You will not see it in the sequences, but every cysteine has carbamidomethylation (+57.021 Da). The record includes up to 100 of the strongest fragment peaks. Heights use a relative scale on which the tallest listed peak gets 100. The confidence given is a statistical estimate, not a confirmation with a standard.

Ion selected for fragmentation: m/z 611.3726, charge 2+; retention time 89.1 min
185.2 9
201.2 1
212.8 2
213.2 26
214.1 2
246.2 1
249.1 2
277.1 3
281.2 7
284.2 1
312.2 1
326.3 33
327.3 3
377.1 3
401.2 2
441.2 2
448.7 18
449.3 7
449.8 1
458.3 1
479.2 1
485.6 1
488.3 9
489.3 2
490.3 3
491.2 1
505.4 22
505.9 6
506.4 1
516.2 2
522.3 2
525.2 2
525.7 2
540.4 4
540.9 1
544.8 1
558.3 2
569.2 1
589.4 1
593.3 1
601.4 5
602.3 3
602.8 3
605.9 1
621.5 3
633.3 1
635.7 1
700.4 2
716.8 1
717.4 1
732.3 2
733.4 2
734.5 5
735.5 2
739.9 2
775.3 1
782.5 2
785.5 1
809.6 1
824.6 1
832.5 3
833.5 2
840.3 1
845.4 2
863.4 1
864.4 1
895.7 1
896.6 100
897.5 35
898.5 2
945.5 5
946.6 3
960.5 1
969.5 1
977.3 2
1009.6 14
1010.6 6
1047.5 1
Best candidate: VIIPVVLPEDK (very strong)
Theoretical neutral mass: 1220.7380 Da; Precursor mass error: -6.0 ppm; Matched intensity: 70%; Bond coverage: 5 of 10; From protein: TIR domain-containing protein (AB1Y20_014232, A0AB34IFM4); Precursor neutral mass: 1220.731 Da; Residues the ladder does not order: V1-I2, P4-V5, P8-K11
Marked peaks: a2 (185.2) | b2 (213.2) | b3 (326.3) | y8^2 (448.7) | y4 (488.3) | y4+i (489.3) | y9^2 or b5-17 (505.4) | b5 (522.3) | y5 (601.4) | b6 (621.5) | b7 (734.5) | b7+i (735.5) | y8 (896.6) | y8+i (897.5) | y9 (1009.6) | y9+i (1010.6)

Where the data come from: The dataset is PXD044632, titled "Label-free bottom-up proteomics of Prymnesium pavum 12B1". The sample was taken from Prymnesium parvum. Peptides were produced with trypsin as the protease. Measured on Orbitrap Fusion (CID). MS2 resolution: low (0.5 m/z tolerance).